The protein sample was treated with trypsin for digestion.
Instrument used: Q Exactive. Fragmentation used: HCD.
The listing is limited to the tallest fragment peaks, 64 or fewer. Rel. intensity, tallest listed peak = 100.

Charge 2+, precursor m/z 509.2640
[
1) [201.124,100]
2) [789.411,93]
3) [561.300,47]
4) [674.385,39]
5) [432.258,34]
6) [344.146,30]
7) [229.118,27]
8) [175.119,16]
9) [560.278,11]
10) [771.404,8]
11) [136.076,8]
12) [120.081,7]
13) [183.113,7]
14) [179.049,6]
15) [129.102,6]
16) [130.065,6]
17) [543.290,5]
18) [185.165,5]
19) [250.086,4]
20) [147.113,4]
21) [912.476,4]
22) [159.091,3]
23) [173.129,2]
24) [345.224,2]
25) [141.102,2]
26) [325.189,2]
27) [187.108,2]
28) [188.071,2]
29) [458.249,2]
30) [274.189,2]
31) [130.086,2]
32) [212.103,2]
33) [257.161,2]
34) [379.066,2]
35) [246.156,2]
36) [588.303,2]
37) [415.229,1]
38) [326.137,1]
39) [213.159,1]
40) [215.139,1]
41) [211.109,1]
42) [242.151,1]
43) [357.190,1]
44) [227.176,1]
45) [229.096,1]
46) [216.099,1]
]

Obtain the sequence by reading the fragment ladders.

Precursor neutral mass is 1016.513 Da (m/z 509.2640, charge state 2+).

y series, read from the C-terminus, starting from water plus a proton (19.018):
y1 175.119: +156.101 = R
y2 274.189: +99.070 = V
y3 345.224: +71.035 = A
y4 432.258: +87.034 = S
y5 561.300: +129.042 = E
y6 674.385: +113.085 = L/I
y7 789.411: +115.026 = D
MH+ exceeds the last y ion by 228.11, corresponding to possibly D + L/I, or E + V, or M + P

Start at 1.007 (a proton) and follow the b series from the N-terminus:
b2 229.118: +228.111 = possibly D + L/I, or E + V, or M + P
b3 344.146: +115.028 = D

These singly charged ions give only part of the sequence: [gap 228.111]DLESAVR. Leu and Ile weigh the same, so both are written L.

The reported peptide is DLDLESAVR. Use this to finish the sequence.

DL accounts for the 228.111 gap (calc. 228.111).
Peptide mass: 1016.514 Da (calculated).

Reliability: 99%
Interpreted peaks:
a2	201.124
y7	789.411
y5	561.300
y6	674.385
y4	432.258
b3	344.146
b2	229.118
y1	175.119
y7-H2O	771.404
y5-H2O	543.290
y3	345.224
y2	274.189
y2-NH3	257.161
y4-NH3	415.229
b3-H2O	326.137
b2-H2O	211.109